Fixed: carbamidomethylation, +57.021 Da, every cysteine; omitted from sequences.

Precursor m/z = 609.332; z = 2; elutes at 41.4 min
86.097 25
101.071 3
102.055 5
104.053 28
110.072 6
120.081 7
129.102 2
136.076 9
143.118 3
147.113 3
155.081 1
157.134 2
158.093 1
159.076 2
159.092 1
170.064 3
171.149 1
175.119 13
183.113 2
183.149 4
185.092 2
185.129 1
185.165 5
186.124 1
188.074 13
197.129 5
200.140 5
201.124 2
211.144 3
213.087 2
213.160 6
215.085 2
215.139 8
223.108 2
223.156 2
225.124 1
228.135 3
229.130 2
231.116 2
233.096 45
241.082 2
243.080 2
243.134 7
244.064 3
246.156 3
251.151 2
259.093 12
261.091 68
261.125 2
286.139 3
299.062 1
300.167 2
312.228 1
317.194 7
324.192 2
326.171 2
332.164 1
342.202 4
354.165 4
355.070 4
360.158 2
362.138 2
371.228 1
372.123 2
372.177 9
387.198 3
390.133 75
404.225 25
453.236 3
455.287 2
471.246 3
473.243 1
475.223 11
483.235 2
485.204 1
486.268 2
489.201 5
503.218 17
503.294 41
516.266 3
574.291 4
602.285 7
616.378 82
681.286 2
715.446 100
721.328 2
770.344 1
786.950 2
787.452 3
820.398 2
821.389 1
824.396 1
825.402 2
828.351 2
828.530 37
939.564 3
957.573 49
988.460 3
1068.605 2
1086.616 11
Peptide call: MEEIVIVSAAR 99%
PTMs: none; Elemental formula: C52H92N14O17S; Calculated monoisotopic mass: 1216.6486 Da; Explained intensity: 83%; Cleavages seen: 10 of 10; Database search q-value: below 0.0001; Protein's organism: Cupriavidus necator; Observed mass: 1216.649 Da; Residues the ladder does not order: none
Annotation:
86.097 → L/I immonium
102.055 → E immonium
104.053 → M immonium
158.093 → y1-NH3
159.076 → internal SA
175.119 → y1
185.165 → internal IV-CO
213.160 → internal IV
215.139 → internal EI-CO
225.124 → internal EI-H2O
229.130 → y2-NH3
233.096 → a2
241.082 → internal EE-H2O
243.080 → b2-H2O
243.134 → internal EI
246.156 → y2
259.093 → internal EE
261.091 → b2
300.167 → y3-NH3
312.228 → internal VIV
317.194 → y3
324.192 → internal EIV-H2O
342.202 → internal EIV
354.165 → internal EEI-H2O
362.138 → a3
371.228 → internal IVSA
372.123 → b3-H2O
372.177 → internal EEI
387.198 → y4-NH3
390.133 → b3
404.225 → y4
455.287 → internal EIVI
471.246 → internal EEIV
475.223 → a4
485.204 → b4-H2O
486.268 → y5-NH3
503.218 → b4
503.294 → y5
574.291 → a5
602.285 → b5
616.378 → y6
715.446 → y7
828.530 → y8
939.564 → y9-H2O
957.573 → y9
1068.605 → y10-H2O
1086.616 → y10

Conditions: The sample comes from Cupriavidus necator H16. Experimental condition: strain: H16 (DSM 428); genome: GCA_000009285.2; material: whole cells; setting: chemostat steady state; medium: minimal medium, ammonium limitation (fructose carbon source); dilution rate: 0.25 per hour. Cleaved with trypsin. Instrument = Q Exactive HF; fragmentation = HCD.